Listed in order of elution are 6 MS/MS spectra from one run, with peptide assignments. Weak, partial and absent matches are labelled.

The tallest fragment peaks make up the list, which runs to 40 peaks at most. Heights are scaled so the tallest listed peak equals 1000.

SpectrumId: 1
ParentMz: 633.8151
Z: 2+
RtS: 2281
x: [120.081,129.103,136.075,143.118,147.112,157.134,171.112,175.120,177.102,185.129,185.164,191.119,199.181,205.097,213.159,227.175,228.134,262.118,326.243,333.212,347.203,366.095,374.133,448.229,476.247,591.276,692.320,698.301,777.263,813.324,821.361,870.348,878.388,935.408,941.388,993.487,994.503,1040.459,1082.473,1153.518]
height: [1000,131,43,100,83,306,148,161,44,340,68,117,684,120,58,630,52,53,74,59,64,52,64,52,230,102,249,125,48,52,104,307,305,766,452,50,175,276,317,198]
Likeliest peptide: ILVAGDSM[Dioxidation]DSVK
Confidence: good
Not ruled out: none
Explained intensity: 36% | Organism: Homo sapiens
Fragment matches: {"y1-18": 129.103, "y1": 147.112, "a2": 199.181, "b2": 227.175, "int(VAG)": 228.134, "b3": 326.243, "y3": 333.212, "int(DSM[Dioxidation])": 366.095, "y6": 698.301, "y7": 813.324, "y8": 870.348, "y9": 941.388, "y10": 1040.459}

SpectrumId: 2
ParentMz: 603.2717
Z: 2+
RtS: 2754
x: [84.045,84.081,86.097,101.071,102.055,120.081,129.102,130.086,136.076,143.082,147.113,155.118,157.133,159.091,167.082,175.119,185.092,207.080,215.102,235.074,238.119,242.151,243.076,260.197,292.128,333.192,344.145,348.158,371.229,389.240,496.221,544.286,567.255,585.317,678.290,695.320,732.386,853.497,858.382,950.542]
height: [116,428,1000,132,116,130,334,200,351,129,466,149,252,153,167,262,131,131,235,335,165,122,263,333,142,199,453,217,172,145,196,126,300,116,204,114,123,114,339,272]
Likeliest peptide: M[Oxidation]SIYQAM[Dioxidation]WK
Confidence: good
Not ruled out: none
Explained intensity: 57% | Organism: Homo sapiens
Fragment matches: {"imm Q-17": 84.045, "imm K-17": 84.081, "imm L/I": 86.097, "imm Q": 101.071, "y1-18": 129.102, "y1-17": 130.086, "imm Y": 136.076, "y1": 147.113, "imm W": 159.091, "a2": 207.080, "b2": 235.074, "int(YQ)": 292.128, "y2": 333.192, "b3": 348.158, "y3": 496.221, "y4": 567.255, "y5-17": 678.290, "y5": 695.320, "y6": 858.382}

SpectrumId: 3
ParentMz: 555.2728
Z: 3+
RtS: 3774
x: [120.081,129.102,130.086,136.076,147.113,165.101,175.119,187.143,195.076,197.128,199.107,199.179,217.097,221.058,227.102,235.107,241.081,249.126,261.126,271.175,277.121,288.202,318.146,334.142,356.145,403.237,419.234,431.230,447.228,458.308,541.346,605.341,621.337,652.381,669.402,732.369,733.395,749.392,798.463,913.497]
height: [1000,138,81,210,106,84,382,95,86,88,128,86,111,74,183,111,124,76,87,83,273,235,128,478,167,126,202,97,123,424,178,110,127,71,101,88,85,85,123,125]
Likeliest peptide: IM[Dioxidation]GIPEEEQM[Oxidation]GLLR
Confidence: good
Not ruled out: none
Explained intensity: 47% | Organism: Homo sapiens
Fragment matches: {"y1": 175.119, "a2": 249.126, "y2-17": 271.175, "b2": 277.121, "y2": 288.202, "int(M[Oxidation]GL)": 318.146, "b3": 334.142, "int(PEE)": 356.145, "a4": 419.234, "int(M[Oxidation]GLL)": 431.230, "b4": 447.228, "y4": 458.308, "y5-64": 541.346, "y5": 605.341, "y6-64": 669.402, "y6": 733.395}

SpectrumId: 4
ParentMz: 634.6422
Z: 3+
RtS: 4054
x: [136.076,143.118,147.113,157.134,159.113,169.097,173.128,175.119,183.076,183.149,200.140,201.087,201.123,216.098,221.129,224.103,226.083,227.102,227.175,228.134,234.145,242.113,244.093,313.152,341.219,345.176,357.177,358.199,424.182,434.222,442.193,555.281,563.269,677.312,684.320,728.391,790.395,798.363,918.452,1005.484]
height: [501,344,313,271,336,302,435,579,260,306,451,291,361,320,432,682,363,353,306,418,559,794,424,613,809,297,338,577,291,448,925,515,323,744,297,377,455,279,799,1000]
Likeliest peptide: [Acetyl]-AQAELENVSGALNEAESK
Confidence: good
Not ruled out: none
Explained intensity: 66% | Organism: Homo sapiens
Fragment matches: {"y1": 147.113, "int(AE-18)": 183.076, "int(LN-28)": 200.140, "int(AE)": 201.087, "int(SGA)": 216.098, "b2-18": 224.103, "int(EN-18)": 226.083, "int(LN)": 228.134, "y2": 234.145, "b2": 242.113, "int(EN)": 244.093, "b3": 313.152, "y3-18": 345.176, "int(LEN)": 357.177, "b4-18": 424.182, "y4": 434.222, "b4": 442.193, "b5": 555.281, "y5": 563.269, "y6": 677.312, "b6": 684.320, "y7": 790.395, "b7": 798.363, "y9": 918.452, "y10": 1005.484}

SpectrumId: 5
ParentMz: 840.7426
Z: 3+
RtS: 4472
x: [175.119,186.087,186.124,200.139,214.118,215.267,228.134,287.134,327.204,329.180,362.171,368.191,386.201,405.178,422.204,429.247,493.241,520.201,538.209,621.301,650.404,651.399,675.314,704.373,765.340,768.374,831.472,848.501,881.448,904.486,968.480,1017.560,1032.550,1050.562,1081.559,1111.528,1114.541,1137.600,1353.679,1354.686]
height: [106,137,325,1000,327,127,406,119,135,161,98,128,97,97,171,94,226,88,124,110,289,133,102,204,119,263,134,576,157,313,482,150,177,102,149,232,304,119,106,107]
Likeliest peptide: [Carbamidomethyl]-AVTGYTDPYTGQQISLFQAM[Oxidation]QK
Confidence: fair
Not ruled out: none
Fragment matches: {"int(GQ)": 186.087, "a2": 200.139, "b2": 228.134, "int(TGQ)": 287.134, "b3": 329.180, "int(PYT)": 362.171, "b4-18": 368.191, "b4": 386.201, "y3-17": 405.178, "y3": 422.204, "y4-64": 429.247, "y4": 493.241, "y5": 621.301, "y6-64": 704.373, "b7": 765.340, "y6": 768.374, "y7": 881.448, "y8-64": 904.486, "y8": 968.480, "y9": 1081.559}

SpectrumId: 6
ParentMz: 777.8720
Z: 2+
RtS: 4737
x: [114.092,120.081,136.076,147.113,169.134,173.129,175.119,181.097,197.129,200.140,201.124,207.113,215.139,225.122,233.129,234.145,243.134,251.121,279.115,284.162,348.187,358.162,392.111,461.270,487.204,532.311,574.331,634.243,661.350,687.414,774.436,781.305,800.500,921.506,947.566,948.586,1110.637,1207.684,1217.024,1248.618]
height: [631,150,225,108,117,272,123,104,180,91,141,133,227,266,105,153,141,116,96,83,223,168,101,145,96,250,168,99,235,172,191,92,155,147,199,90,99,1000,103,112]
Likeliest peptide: [Acetyl]-VTDEM[Oxidation]FLEALNSK
Confidence: good
Not ruled out: none
Explained intensity: 48% | Organism: Homo sapiens
Fragment matches: {"a1": 114.092, "imm F": 120.081, "y1": 147.113, "a2": 215.139, "b2-18": 225.122, "y2": 234.145, "b2": 243.134, "y3": 348.187, "b3": 358.162, "int(DEM[Oxidation])": 392.111, "y4": 461.270, "b4": 487.204, "y5": 532.311, "b5": 634.243, "y6": 661.350, "y7": 774.436, "b6": 781.305, "y8": 921.506, "y11-64": 1248.618}

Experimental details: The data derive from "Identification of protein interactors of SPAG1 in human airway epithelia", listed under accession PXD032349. The biological material was derived from Homo sapiens. Digestion enzyme: trypsin. Which instrument and fragmentation? Q Exactive HF and HCD.